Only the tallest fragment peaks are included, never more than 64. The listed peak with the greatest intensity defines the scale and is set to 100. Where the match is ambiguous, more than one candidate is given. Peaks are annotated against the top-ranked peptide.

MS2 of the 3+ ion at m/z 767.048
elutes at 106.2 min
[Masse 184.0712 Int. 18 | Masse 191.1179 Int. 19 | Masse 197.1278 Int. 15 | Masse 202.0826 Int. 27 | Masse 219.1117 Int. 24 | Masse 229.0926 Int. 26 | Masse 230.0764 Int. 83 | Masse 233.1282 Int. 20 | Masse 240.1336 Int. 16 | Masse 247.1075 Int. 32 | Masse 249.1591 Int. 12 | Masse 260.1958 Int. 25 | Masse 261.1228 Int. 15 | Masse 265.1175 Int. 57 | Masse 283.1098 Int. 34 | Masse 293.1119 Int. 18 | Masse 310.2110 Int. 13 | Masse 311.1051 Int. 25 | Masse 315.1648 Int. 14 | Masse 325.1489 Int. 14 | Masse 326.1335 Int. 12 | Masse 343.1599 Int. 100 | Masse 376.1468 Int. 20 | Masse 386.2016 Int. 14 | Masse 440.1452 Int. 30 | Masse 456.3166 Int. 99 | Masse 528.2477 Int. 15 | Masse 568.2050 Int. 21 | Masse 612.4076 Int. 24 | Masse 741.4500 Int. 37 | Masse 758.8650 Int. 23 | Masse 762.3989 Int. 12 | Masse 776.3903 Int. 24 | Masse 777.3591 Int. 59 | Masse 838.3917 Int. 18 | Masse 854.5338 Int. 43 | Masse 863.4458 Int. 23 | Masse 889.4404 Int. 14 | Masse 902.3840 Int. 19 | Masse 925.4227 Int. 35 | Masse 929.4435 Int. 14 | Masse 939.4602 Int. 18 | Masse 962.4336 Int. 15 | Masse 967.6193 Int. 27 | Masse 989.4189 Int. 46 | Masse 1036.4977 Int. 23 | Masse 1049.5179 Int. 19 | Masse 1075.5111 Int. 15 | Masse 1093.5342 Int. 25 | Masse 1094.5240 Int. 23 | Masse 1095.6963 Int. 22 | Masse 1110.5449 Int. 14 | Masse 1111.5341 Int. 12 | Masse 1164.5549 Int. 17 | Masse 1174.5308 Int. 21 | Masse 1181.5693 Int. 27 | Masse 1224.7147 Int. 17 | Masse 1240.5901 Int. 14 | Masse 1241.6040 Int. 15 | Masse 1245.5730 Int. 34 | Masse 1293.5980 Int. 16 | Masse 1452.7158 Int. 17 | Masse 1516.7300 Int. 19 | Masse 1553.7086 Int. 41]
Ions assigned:
y4: 528.2477
y8: 902.3840
y9 +S: 989.4189
y10 +K(cam): 1174.5308
y11 +A: 1245.5730
y14 +GTI: 1516.7300
y14++: 758.8650
y17++ +NNL: 929.4435
b2 +ND: 230.0764
b3 +L: 343.1599
y8-CH4SO: 838.3917
y9-CH4SO: 925.4227
y11-CH4SO: 1181.5693
b3-H2O: 325.1489
b3-NH3: 326.1335
a2: 202.0826
a3: 315.1648
internal NLGT: 386.2016
Best match: NDLVNNLGTIAK(cam)SGTSEFM(ox)SK
Confidence: possible
Lower-ranked matches: none close
Observed mass: 2298.122 Da

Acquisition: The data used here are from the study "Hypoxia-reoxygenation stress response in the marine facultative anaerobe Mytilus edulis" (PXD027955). Sample source (organism): Mytilus edulis. Protease used: trypsin. Run on Q Exactive.